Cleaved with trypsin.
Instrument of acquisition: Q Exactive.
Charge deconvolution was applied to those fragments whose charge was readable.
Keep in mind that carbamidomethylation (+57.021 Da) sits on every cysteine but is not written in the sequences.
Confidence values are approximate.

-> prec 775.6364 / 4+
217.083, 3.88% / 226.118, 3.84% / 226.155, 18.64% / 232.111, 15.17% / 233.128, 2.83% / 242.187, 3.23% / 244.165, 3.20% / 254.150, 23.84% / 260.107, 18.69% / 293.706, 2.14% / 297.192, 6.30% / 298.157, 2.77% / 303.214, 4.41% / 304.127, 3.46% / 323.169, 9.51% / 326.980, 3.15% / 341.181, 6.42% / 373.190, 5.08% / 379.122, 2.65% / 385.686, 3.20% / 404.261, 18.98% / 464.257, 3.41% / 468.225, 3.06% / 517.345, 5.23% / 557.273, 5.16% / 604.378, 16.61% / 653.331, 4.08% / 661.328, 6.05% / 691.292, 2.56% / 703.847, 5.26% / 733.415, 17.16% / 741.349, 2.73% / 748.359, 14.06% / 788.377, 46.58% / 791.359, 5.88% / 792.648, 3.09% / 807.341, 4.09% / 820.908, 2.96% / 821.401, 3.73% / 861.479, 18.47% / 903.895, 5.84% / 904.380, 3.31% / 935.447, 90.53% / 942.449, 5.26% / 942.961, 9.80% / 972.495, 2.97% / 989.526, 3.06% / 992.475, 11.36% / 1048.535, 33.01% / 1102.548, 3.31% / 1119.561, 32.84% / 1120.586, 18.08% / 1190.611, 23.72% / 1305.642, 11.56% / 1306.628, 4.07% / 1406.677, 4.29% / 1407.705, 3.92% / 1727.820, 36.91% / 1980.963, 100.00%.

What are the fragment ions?
y2 +KR at 303.214 | y3 +T at 404.261 | y4 +I at 517.345 | y5 +S at 604.378 | y6 +E at 733.415 | y7 +Q at 861.479 | y10 +SNQ at 1190.611 | y11 +D at 1305.642 | y12 +T at 1406.677 | y12(2+) at 703.847 | y15 +SSF at 1727.820 | y17(2+) +GV at 942.449 | y18 +P at 1980.963 | b2 +KL at 242.187 | b7 at 788.377 | b8 +F at 935.447 | b8(2+) at 468.225 | b9 +L at 1048.535 | b10 +A at 1119.561 | b7-H2O(2+) at 385.686 | b10-NH3 at 1102.548 | internal SE at 217.083 | internal APG at 226.118 | internal PGV at 254.150 | internal PGVS at 341.181

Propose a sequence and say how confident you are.
#1 KLSENTDFLAPGVSSFTDSNQQESITKR	secure, 99%

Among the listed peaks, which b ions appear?
b2, b7, b8, b9 and b10.